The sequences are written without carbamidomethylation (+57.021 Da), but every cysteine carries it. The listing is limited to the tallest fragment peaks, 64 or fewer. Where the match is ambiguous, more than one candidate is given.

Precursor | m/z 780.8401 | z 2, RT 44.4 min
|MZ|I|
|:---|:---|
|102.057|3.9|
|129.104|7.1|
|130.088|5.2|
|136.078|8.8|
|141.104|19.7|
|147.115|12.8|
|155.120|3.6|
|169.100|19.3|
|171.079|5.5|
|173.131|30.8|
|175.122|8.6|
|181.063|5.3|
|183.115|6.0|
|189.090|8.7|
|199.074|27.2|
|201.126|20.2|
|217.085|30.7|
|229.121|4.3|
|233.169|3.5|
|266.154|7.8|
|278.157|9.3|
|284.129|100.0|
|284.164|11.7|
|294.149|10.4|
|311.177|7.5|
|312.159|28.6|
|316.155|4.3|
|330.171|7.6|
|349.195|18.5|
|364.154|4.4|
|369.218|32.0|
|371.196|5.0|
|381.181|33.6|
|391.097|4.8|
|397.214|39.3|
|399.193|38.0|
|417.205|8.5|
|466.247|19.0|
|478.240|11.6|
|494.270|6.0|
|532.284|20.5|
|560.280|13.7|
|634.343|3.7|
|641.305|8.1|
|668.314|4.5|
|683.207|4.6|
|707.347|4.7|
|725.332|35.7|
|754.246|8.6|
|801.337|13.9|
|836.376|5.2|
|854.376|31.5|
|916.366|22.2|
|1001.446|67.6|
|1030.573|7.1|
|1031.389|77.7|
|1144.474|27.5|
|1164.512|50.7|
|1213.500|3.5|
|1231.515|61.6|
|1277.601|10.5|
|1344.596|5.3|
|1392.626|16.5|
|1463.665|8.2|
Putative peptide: ESISIDDCYEAMK
Assignment confidence: secure, 99%
Mods: only the fixed ones
Molecular formula: C64H101N15O26S2
Precursor mass error: +11.1 ppm
Matched intensity: 40%
Cleavages seen: 11 of 12
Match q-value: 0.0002
Protein: Octanoyl-[GcvH]:protein N-octanoyltransferase (lipL, A0A1D2LSS1)
Position in protein: 111-123
Protein's organism: Brochothrix thermosphacta
Observed mass: 1559.666 Da
Annotation: {"147.12": "y1", "278.16": "y2", "349.20": "y3", "478.24": "y4", "641.31": "y5", "801.34": "y6", "916.37": "y7", "1031.39": "y8", "1144.47": "y9", "1231.52": "y10", "1344.60": "y11", "217.09": "b2", "330.17": "b3", "417.21": "b4", "129.10": "y1-H2O", "130.09": "y1-NH3", "1213.50": "y10-H2O", "199.07": "b2-H2O", "312.16": "b3-H2O", "399.19": "b4-H2O", "102.06": "a1", "189.09": "a2", "316.16": "int. SID", "364.15": "int. YEA", "391.10": "int. DDC", "136.08": "immonium Y"}

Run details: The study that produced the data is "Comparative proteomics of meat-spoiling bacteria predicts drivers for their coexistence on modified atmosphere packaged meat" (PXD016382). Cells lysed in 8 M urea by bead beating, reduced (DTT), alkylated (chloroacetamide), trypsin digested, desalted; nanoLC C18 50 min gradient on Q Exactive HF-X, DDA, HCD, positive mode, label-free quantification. The proteins had been digested by trypsin. Instrument: Q Exactive HF-X (fragmentation by HCD).